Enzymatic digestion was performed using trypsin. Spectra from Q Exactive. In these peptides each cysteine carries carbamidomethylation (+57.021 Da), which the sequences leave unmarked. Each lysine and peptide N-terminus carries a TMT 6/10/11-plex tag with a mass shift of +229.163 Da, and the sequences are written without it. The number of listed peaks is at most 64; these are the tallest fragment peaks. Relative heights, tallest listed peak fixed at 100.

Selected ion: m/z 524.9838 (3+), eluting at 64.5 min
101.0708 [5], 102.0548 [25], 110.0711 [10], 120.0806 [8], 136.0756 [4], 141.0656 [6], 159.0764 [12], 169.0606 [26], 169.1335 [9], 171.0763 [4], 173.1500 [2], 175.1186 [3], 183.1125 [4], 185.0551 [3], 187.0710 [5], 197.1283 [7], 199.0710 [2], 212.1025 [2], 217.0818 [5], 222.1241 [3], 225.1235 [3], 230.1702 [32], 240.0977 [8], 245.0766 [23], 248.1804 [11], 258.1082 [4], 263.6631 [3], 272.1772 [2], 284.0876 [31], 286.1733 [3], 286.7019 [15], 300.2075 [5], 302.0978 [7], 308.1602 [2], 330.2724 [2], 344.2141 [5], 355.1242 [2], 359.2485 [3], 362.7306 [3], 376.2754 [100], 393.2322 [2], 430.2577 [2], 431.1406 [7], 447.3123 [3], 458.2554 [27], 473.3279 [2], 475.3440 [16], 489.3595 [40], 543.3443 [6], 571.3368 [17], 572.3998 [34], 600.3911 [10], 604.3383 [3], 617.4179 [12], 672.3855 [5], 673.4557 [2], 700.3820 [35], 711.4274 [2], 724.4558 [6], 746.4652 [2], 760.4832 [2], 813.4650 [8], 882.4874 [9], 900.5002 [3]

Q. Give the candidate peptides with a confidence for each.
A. NNLELSTPVK
ID confidence: firm, 99%

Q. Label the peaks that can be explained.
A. E immonium = 102.0548; int. PV-CO = 169.1335; int. PV = 197.1283; cleaved tag = 230.1702; y3^2 = 286.7019; b1 = 344.2141; y1-NH3 = 359.2485; y1 = 376.2754; a2 = 430.2577; b2 = 458.2554; y2 = 475.3440; a3 = 543.3443; b3 = 571.3368; y3 = 572.3998; a4 = 672.3855; b4 = 700.3820; y5 = 760.4832; b5 = 813.4650; b6-H2O = 882.4874; b6 = 900.5002

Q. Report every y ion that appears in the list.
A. y1, y2, y3 and y5.

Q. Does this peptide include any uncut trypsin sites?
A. No, none.

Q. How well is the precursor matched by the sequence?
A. Referenced to the computed m/z of 524.9836, the error is +0.5 ppm.

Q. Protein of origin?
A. Vitamin K-dependent protein S (A0A8C0NJL7), residues 590 to 599; number of other genes with the same peptide: 1.